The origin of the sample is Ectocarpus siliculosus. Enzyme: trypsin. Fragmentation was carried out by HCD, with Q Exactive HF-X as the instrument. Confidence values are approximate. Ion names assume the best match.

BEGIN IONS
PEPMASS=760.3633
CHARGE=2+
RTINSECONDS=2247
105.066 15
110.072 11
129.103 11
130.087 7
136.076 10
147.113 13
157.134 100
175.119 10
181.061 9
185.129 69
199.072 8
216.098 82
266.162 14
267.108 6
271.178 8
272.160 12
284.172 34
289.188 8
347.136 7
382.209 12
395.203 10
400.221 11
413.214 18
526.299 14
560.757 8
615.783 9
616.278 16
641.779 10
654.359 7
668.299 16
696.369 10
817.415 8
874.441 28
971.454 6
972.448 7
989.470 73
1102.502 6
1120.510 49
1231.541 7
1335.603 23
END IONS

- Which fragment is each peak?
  [(110.072, "immonium H"), (129.103, "y1-H2O"), (130.087, "y1-NH3"), (136.076, "immonium Y"), (147.113, "y1"), (157.134, "a2"), (185.129, "b2"), (216.098, "internal-SQ"), (266.162, "y2-H2O"), (267.108, "internal-EH"), (272.160, "b3"), (284.172, "y2"), (347.136, "internal-SQM"), (382.209, "b4-H2O"), (395.203, "y3-H2O"), (400.221, "b4"), (413.214, "y3"), (526.299, "y4"), (560.757, "y9++"), (615.783, "y10-H2O++"), (616.278, "y10-NH3++"), (654.359, "y5"), (668.299, "y11++"), (817.415, "y6"), (874.441, "y7"), (971.454, "y8-H2O"), (972.448, "y8-NH3"), (989.470, "y8"), (1102.502, "y9-H2O"), (1120.510, "y9"), (1231.541, "y10-NH3"), (1335.603, "y11")]

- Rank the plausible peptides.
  {"AISQMN[Deamidated]GYQIEHK": "99%"}

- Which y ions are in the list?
  y1, y2, y3, y4, y5, y6, y7, y8, y9 and y11.